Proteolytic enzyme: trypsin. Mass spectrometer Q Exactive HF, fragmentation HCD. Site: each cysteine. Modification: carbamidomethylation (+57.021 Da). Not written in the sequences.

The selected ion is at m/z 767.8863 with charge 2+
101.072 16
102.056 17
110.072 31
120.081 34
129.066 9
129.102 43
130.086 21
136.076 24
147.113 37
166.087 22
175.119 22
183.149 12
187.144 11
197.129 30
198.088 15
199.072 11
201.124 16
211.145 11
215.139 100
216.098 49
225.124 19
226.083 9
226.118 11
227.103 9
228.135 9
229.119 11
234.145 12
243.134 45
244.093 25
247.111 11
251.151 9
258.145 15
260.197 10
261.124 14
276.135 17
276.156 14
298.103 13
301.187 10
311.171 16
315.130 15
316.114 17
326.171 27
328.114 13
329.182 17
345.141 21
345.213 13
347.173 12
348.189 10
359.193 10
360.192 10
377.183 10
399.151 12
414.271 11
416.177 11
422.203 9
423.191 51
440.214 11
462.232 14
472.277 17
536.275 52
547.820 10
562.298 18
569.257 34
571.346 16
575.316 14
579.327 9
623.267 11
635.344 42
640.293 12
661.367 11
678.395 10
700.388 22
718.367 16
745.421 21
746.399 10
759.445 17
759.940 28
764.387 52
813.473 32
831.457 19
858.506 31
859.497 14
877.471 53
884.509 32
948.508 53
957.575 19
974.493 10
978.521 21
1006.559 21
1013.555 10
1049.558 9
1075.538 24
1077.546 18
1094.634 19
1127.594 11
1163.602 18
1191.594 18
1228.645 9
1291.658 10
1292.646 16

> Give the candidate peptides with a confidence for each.
1. ELTNEALEVLM[Oxidation]EK (0.99)

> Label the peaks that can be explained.
a2 = 215.139; y7 = 877.471; y8 = 948.508; y6 = 764.387; y4 = 536.275; y3 = 423.191; b2 = 243.134; y1-H2O = 129.102; y5 = 635.344; y1 = 147.113; b5-H2O = 569.257; y8-CH4SO = 884.509; y7-CH4SO = 813.473; b3-H2O = 326.171; y6-CH4SO = 700.388; internal TNE = 345.141; y1-NH3 = 130.086; b2-H2O = 225.124; y9 = 1077.546; y10 = 1191.594; a1 = 102.056; internal LTN = 329.182; y4-CH4SO = 472.277; y5-CH4SO = 571.346; y11 = 1292.646; internal LTN-H2O = 311.171; y2-H2O = 258.145; internal NEA = 315.130; y2 = 276.156; b6-H2O = 640.293; b4-H2O = 440.214; internal TNEA = 416.177; y10-CH4SO = 1127.594; y3-CH4SO = 359.193; y9-CH4SO = 1013.555; y11-CH4SO = 1228.645